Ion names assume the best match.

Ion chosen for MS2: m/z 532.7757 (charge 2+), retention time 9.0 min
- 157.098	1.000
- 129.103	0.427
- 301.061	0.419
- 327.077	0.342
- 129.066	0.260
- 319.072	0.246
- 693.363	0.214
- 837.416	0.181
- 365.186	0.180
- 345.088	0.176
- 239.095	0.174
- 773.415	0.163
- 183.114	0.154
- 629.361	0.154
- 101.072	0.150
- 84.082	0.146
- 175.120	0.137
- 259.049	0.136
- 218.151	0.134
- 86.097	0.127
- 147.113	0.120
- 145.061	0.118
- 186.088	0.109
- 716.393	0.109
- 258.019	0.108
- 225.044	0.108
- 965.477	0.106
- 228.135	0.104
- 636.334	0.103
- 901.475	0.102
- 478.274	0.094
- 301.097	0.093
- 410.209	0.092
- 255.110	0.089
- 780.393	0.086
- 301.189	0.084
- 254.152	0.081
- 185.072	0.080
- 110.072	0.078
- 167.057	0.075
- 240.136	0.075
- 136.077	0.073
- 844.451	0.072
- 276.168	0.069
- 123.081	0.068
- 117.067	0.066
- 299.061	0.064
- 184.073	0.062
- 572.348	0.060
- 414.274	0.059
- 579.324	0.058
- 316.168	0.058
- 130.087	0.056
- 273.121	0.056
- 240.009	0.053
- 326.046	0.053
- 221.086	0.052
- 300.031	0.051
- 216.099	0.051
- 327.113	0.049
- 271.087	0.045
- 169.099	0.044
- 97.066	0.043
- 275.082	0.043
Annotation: b2 157.098 | a2 129.103 | y7 693.363 | y9 837.416 | y3 365.186 | y9-CH4SO 773.415 | y7-CH4SO 629.361 | imm K-NH3 84.082 | y2 218.151 | imm L/I 86.097 | y1 147.113 | int GAG 186.088 | y8-CH4SO 716.393 | y11 965.477 | b3 228.135 | y6 636.334 | y11-CH4SO 901.475 | y4 478.274 | y9-H2O^2 410.209 | y8 780.393 | y3-CH4SO 301.189 | y10-CH4SO 844.451 | y4-CH4SO 414.274 | y5 579.324 | y1-NH3 130.087 | int GAGS 273.121 | int AGS 216.099
Interpretation: VGAGSGGTLM[Oxidation]AK
Assignment confidence: confident, 99%
PTMs: oxidation on M10 | Elemental formula: C43H77N13O16S | Calculated mass: 1063.5332 Da | Share of listed intensity explained: 51% | Bonds covered: 11 of 11 | Organism: Nitrospira moscoviensis | Observed mass: 1063.537 Da

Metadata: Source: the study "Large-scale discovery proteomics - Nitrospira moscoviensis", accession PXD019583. Biological source: Nitrospira moscoviensis. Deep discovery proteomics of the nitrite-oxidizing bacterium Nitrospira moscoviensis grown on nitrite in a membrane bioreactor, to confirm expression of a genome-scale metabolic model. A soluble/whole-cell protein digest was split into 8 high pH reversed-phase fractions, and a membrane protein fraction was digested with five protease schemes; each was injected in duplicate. The protease here was trypsin. Measured on Q Exactive.